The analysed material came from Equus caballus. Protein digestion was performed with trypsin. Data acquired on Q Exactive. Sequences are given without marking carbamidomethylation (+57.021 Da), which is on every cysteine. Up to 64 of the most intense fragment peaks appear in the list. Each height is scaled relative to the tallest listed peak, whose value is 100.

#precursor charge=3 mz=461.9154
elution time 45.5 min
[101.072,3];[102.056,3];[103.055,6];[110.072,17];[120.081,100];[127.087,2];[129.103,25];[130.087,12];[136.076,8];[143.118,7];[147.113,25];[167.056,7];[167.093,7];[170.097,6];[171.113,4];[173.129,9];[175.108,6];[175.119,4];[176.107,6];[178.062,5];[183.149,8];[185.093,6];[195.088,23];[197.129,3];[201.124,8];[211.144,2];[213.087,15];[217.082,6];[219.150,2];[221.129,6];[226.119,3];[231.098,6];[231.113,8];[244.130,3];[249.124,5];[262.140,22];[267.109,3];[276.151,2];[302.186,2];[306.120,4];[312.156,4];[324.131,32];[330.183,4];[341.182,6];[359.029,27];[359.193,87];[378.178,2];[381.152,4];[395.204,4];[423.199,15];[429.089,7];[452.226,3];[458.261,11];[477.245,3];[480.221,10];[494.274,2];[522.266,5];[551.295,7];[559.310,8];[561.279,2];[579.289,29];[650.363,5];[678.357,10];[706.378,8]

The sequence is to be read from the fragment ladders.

The precursor at m/z 461.9154 with charge 3+ has a neutral mass of 1382.724 Da.

y series, C-terminal residue first, counted from water plus a proton (19.018):
y1 147.113: +128.095 = K
y2 262.140: +115.027 = D
y3 359.193: +97.053 = P
y4 458.261: +99.068 = V
y5 559.310: +101.049 = T
y6 706.378: +147.068 = F
MH+ exceeds the last y ion by 677.35, corresponding to residues left unassigned

b-ion series, N-terminus onward, starting at 1.007 (a proton):
b2 195.088: +194.081 = maybe G + H; order not shown
b3 324.131: +129.043 = E
b4 423.199: +99.068 = V
b5 522.266: +99.067 = V
b6 579.289: +57.023 = G
b7 678.357: +99.068 = V

Combined: [194.081 Da]EVVGVFTVPDK. These steps give only the mass of each gap.

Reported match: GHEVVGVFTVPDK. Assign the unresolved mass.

194.081 = GH (calculated 194.080)
Whole peptide: calculated 1382.719 Da, measured 1382.724.

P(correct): 99%
Fragment annotation: y1 (147.113) | y2 (262.140) | y3 (359.193) | y4 (458.261) | y5 (559.310) | y6 (706.378) | b2 (195.088) | b3 (324.131) | b4 (423.199) | b5 (522.266) | b6 (579.289) | b7 (678.357) | y1-18 (129.103) | y1-17 (130.087) | y2-18 (244.130) | y3-18 (341.182) | b3-18 (306.120) | b6-18 (561.279) | a2 (167.093) | a4 (395.204) | a5 (494.274) | a6 (551.295) | a7 (650.363) | TV-28 internal (173.129) | PD-28 internal (185.093) | VP internal (197.129) | TV internal (201.124) | PD internal (213.087) | FT-28 internal (221.129) | FT-18 internal (231.113) | FT internal (249.124) | HE internal (267.109) | VPD internal (312.156) | E immonium (102.056) | H immonium (110.072) | F immonium (120.081)